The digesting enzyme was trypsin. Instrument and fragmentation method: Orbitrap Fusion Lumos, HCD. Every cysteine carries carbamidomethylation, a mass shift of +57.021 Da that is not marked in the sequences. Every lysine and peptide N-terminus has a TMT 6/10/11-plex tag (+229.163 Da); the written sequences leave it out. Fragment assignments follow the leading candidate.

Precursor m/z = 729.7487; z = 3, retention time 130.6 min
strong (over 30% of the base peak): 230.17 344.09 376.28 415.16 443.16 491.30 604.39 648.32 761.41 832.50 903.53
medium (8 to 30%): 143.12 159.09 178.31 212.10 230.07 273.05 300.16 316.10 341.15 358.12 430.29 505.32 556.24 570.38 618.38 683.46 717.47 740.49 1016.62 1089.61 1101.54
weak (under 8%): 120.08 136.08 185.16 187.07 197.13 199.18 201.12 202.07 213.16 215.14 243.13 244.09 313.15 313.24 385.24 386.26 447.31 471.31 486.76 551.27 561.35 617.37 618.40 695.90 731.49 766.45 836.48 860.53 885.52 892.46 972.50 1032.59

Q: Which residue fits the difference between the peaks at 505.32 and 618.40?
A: The gap amounts to 113.08; the matching residue is leucine or isoleucine (L/I) at residue mass 113.08.

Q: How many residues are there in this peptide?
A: A total of 15 residues.

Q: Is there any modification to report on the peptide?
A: No reportable modification.

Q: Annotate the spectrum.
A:
376.28: y_1+
230.17: tag ion
761.41: b_5+
648.32: b_4+
505.32: y_2+
300.16: internal-ADL
341.15: internal-PNE
1101.54: b_8+
731.49: y_4+
860.53: y_5+
618.40: y_3+
972.50: b_7+

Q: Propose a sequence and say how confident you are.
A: MTADLPNELIELLEK (firm)